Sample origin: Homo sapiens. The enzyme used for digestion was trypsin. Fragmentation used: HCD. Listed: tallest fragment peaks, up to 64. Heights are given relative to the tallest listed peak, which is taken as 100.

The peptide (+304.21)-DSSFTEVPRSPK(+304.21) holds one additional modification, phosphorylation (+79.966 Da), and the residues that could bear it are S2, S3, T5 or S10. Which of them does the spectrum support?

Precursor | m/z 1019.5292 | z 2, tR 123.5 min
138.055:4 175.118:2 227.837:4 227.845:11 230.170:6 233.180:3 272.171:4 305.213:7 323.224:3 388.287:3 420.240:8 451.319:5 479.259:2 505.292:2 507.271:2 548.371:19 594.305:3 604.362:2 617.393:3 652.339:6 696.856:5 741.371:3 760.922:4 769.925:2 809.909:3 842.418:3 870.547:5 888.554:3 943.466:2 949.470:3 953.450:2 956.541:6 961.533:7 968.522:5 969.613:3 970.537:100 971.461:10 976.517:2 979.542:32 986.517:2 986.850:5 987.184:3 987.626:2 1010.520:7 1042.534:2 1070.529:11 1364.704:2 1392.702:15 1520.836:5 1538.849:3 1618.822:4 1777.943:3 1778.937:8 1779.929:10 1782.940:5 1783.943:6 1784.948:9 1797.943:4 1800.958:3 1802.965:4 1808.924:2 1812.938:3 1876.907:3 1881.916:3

The ion evidence from y5 at 968.522, b6 at 971.461 and b7 at 1070.529 matches a modified S10 and not a modification on T5. Modification at S10 explains y5 at 968.522, b6 at 971.461 and b7 at 1070.529; modification at S3 does not. Ion evidence (y5 at 968.522, b6 at 971.461 and b7 at 1070.529) fits S10, not S2. The peptide is (+304.21)-DSSFTEVPRS(+79.97)PK(+304.21), with the modification on S10.

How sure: 99%
Peak annotations: prec-98^2 = 970.537, y2 = 548.371, b10-98 = 1392.702, b7 = 1070.529, b6 = 971.461, b1 = 420.240, prec-18^2 = 1010.520, whole tag = 305.213, y5 = 968.522, y1 = 451.319, y11-98 = 1520.836, b10-98^2 = 696.856, y5-98 = 870.547, y11-98^2 = 760.922, y11 = 1618.822, b4 = 741.371, y3-98 = 617.393, y11^2 = 809.909, y6-98 = 969.613, b5 = 842.418, b3 = 594.305, a6 = 943.466, b2 = 507.271, b6-18 = 953.450, a7 = 1042.534